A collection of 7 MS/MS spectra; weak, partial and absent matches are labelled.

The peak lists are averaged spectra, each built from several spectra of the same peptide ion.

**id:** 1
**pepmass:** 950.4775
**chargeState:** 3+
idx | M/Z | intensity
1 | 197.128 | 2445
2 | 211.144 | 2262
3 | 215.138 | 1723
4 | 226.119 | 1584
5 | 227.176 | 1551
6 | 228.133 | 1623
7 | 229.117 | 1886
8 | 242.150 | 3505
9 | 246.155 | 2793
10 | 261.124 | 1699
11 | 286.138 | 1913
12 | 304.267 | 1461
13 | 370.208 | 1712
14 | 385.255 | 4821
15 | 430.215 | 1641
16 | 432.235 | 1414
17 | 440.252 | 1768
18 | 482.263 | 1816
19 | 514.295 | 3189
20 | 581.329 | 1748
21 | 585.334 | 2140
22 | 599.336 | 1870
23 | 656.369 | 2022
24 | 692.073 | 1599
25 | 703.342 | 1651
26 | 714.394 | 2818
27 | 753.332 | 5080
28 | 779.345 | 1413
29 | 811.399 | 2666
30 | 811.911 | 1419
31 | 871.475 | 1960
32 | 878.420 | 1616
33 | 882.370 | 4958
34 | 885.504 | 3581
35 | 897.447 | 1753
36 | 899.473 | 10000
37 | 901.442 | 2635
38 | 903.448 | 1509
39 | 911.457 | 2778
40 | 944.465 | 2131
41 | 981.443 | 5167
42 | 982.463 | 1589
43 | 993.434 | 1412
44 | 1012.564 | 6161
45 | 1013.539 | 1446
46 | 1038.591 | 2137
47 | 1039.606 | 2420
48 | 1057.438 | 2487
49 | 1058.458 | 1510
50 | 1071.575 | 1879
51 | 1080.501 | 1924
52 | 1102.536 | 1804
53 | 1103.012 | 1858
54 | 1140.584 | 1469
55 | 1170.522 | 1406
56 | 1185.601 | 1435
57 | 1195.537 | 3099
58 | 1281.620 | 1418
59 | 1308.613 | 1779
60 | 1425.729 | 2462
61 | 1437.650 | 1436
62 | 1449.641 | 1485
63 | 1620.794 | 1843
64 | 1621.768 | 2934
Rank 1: LN[Deamidated]M[Oxidation]GPEFLSAFTVGDQLLWGAAEPLR
Confidence in the match: good, 90%
PTMs: deamidation on N2 and oxidation on M3
Share of listed intensity explained: 24%
Cleavages seen: 8 of 25
Protein: Aspartate-semialdehyde dehydrogenase (asd, P0A9Q9)
Organism: Escherichia coli
Marked peaks: 229.117 -> b2+; 385.255 -> y3+; 514.295 -> y4+; 585.334 -> y5+; 656.369 -> y6+; 899.473 -> y8+; 944.465 -> p-H2O+++; 1012.564 -> y9+; 1013.539 -> y19-H2O++; 1425.729 -> y13+

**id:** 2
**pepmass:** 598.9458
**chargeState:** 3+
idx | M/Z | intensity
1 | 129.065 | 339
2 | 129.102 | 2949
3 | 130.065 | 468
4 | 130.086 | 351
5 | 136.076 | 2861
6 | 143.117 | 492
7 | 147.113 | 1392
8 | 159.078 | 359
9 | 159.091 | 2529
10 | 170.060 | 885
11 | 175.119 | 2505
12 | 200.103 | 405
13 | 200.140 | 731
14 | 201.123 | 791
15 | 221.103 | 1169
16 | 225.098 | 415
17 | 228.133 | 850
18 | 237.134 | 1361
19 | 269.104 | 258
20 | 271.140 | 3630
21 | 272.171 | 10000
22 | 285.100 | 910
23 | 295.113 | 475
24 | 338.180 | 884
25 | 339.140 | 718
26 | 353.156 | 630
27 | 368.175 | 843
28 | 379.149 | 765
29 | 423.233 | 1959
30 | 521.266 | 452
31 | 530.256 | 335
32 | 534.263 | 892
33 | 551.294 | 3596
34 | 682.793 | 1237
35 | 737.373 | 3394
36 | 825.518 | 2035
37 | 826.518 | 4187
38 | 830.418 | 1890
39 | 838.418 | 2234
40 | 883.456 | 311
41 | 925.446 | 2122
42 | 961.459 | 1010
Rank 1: M[Oxidation]HNDKDLSTWQTFR
Confidence in the match: firm, 99%
PTMs: oxidation on M1
Share of listed intensity explained: 34%
Cleavages seen: 8 of 13
Protein: ATP-dependent lipid A-core flippase (msbA, P60752)
Organism: Escherichia coli
Marked peaks: 159.091 -> immonium W; 175.119 -> y1+; 221.103 -> b2-CH4SO+; 285.100 -> b2+; 379.149 -> b6++; 423.233 -> y3+; 534.263 -> y4-NH3+; 551.294 -> y4+; 737.373 -> y5+; 838.418 -> y6+; 925.446 -> y7+

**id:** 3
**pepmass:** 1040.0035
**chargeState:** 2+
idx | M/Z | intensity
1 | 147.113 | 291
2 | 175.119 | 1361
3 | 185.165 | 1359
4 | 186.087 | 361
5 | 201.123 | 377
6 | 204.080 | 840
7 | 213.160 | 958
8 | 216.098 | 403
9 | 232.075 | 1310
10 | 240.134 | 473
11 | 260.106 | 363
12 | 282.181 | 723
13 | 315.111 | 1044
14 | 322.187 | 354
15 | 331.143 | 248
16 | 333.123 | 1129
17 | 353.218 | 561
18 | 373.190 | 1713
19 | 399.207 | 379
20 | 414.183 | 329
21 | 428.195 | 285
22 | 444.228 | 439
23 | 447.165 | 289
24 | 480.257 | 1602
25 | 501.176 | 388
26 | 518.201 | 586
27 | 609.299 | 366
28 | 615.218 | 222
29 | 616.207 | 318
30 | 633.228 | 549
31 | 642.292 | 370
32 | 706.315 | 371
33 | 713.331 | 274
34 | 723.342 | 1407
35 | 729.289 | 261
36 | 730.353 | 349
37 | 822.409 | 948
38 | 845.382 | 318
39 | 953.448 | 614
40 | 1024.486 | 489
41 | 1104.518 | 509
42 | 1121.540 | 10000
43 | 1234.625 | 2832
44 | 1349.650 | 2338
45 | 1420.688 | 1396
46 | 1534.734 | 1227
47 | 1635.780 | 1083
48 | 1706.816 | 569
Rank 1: LVC[Carbamidomethyl]ATNADLPAMVNEGTFR
Confidence in the match: firm, 99%
PTMs: carbamidomethylation on C3
Share of listed intensity explained: 90%
Cleavages seen: 16 of 18
Protein: Psp operon transcriptional activator (pspF, P37344)
Organism: Escherichia coli
Marked peaks: 175.119 -> y1+; 185.165 -> a2+; 186.087 -> int. NA; 204.080 -> int. C[Carbamidomethyl]A-CO; 213.160 -> b2+; 216.098 -> int. TN; 232.075 -> int. C[Carbamidomethyl]A; 260.106 -> int. VC[Carbamidomethyl]; 282.181 -> int. LPA; 315.111 -> int. C[Carbamidomethyl]AT-H2O; 322.187 -> y2+; 331.143 -> int. VC[Carbamidomethyl]A; 333.123 -> int. C[Carbamidomethyl]AT; 373.190 -> b3+; 399.207 -> int. PAMV; 444.228 -> b4+; 447.165 -> int. C[Carbamidomethyl]ATN; 480.257 -> y4+; 609.299 -> y5+; 642.292 -> b6-NH3+; 706.315 -> y6-NH3+; 713.331 -> b7-NH3+; 723.342 -> y6+; 730.353 -> b7+; 822.409 -> y7+; 845.382 -> b8+; 953.448 -> y8+; 1024.486 -> y9+; 1104.518 -> y10-NH3+; 1121.540 -> y10+; 1234.625 -> y11+; 1349.650 -> y12+; 1420.688 -> y13+; 1534.734 -> y14+; 1635.780 -> y15+; 1706.816 -> y16+

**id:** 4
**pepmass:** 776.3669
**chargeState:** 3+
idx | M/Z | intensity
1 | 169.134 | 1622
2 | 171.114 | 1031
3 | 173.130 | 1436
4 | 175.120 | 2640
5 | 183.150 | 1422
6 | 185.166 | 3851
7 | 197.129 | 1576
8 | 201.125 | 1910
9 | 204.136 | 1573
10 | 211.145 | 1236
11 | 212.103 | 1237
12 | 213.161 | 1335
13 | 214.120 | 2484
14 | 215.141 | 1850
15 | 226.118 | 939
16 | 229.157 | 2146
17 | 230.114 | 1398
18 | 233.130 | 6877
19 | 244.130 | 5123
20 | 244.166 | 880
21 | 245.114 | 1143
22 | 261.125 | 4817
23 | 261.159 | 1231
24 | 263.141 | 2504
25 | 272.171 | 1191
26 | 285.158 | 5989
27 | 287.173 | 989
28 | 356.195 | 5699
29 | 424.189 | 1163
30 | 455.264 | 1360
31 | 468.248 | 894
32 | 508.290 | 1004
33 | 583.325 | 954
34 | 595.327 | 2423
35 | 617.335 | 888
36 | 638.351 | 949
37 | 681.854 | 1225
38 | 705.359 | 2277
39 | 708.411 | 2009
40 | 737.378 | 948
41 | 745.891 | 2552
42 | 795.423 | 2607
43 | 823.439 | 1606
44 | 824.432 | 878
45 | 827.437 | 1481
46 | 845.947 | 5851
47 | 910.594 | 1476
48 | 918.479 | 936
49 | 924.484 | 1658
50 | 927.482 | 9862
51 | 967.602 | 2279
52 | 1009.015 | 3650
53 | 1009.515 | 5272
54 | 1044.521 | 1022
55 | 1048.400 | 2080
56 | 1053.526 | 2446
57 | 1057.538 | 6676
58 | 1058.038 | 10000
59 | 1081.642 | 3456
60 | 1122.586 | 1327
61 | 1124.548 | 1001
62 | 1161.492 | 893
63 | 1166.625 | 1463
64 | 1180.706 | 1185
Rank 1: MKDEEWNDIIETN[Deamidated]LSSVFR
Confidence in the match: good, 90%
PTMs: deamidation on N13
Share of listed intensity explained: 14%
Cleavages seen: 9 of 18
Protein: 3-oxoacyl-[acyl-carrier-protein] reductase FabG (fabG, P0AEK2)
Organism: Escherichia coli
Marked peaks: 175.120 -> y1+; 508.290 -> y4+; 595.327 -> y5+; 708.411 -> y6+; 745.891 -> y13-H2O++; 823.439 -> y7+; 824.432 -> y7+ 13C; 924.484 -> y8+; 1048.400 -> b8+; 1053.526 -> y9+; 1161.492 -> b9+; 1166.625 -> y10+

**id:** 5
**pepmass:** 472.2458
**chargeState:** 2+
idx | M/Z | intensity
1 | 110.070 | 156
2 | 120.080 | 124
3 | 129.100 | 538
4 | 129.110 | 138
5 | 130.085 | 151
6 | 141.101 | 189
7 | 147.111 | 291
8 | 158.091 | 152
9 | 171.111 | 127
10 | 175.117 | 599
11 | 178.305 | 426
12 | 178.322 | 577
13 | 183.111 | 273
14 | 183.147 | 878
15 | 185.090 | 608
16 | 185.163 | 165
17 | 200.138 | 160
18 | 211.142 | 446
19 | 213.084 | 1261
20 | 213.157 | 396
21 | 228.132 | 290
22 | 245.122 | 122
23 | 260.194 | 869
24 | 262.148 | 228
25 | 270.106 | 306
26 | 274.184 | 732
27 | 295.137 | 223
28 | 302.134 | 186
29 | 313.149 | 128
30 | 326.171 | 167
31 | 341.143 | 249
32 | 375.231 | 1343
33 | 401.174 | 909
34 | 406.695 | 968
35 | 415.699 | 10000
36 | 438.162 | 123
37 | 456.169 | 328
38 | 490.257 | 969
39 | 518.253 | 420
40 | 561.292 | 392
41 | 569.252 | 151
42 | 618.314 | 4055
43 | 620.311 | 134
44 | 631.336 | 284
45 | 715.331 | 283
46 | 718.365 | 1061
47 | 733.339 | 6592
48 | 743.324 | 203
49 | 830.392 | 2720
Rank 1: LPDGADLSR
Confidence in the match: firm, 99%
PTMs: none
Share of listed intensity explained: 78%
Cleavages seen: 8 of 8
Protein: Multifunctional conjugation protein TraI (traI, P14565)
Organism: Escherichia coli
Marked peaks: 129.110 -> immonium R; 158.091 -> y1-NH3+; 175.117 -> y1+; 183.147 -> a2+; 185.090 -> int. PD-CO; 211.142 -> b2+; 213.084 -> int. PD; 245.122 -> y2-NH3+; 262.148 -> y2+; 270.106 -> int. PDG; 326.171 -> b3+; 341.143 -> int. PDGA; 375.231 -> y3+; 406.695 -> y8-H2O++; 415.699 -> y8++; 456.169 -> int. PDGAD; 490.257 -> y4+; 561.292 -> y5+; 569.252 -> b6+; 618.314 -> y6+; 715.331 -> y7-H2O+; 733.339 -> y7+; 830.392 -> y8+

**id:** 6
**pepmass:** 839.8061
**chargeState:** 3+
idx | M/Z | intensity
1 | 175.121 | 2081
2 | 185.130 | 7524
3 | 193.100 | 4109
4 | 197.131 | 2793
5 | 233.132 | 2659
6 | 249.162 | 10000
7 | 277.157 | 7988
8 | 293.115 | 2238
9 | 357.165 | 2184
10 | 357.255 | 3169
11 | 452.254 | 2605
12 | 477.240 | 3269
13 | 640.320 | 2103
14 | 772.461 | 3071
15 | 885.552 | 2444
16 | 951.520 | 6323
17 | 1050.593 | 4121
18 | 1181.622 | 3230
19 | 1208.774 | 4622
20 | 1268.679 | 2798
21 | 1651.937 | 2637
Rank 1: LYAEYLLPVC[Carbamidomethyl]SPLLLTGEKPLK
Confidence in the match: good, 90%
PTMs: carbamidomethylation on C10
Share of listed intensity explained: 54%
Cleavages seen: 7 of 21
Protein: Glycine cleavage system transcriptional activator (gcvA, P0A9F6)
Organism: Escherichia coli
Marked peaks: 197.131 -> int. PV; 249.162 -> a2+; 277.157 -> b2+; 293.115 -> int. EY; 357.165 -> int. PVC[Carbamidomethyl]; 357.255 -> y3+; 477.240 -> b4+; 772.461 -> y7+; 885.552 -> y8+; 1208.774 -> y11+; 1651.937 -> y15+

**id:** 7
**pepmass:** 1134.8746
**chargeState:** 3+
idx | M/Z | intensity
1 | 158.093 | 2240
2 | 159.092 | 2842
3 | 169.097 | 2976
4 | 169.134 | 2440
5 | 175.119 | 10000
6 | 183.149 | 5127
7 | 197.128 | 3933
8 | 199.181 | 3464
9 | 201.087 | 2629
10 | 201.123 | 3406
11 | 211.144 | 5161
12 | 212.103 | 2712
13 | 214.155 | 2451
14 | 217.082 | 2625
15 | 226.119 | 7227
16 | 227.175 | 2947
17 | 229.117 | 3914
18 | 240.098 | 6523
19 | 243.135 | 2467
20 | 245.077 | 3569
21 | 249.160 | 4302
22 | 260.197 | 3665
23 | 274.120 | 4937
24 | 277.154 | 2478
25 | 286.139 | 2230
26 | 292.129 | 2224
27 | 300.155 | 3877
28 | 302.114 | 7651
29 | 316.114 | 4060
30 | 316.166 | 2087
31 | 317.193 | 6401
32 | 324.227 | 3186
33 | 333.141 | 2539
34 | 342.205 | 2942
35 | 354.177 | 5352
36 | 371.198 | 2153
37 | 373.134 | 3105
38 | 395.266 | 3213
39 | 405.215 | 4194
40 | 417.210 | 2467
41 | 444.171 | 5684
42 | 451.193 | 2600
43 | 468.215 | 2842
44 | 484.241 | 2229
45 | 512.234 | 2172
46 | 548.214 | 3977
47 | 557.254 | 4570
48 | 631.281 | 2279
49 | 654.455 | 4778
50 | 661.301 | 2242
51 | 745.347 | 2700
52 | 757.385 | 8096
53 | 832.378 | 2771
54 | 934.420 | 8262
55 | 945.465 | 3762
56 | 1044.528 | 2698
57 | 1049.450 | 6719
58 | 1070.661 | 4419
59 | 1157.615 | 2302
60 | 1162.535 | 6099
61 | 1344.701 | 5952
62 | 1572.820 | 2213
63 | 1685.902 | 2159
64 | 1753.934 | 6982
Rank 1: LYM[Oxidation]HRIEKDWYTLM[Oxidation]NTIIN[Deamidated]GSASEADAAR
Confidence in the match: tentative, 60%
Close rivals: other - tentative, 40%
Marked peaks: 158.093 -> y1-NH3+; 159.092 -> immonium W; 175.119 -> y1+; 249.160 -> a2+; 277.154 -> b2+; 286.139 -> int. IN[Deamidated]G; 316.114 -> int. EAD; 317.193 -> y3+; 342.205 -> int. IIN[Deamidated]; 451.193 -> int. WYT; 934.420 -> y10+; 1049.450 -> y11+; 1162.535 -> y12+

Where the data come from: The specimen is from Escherichia coli. Method used for fragmentation: HCD.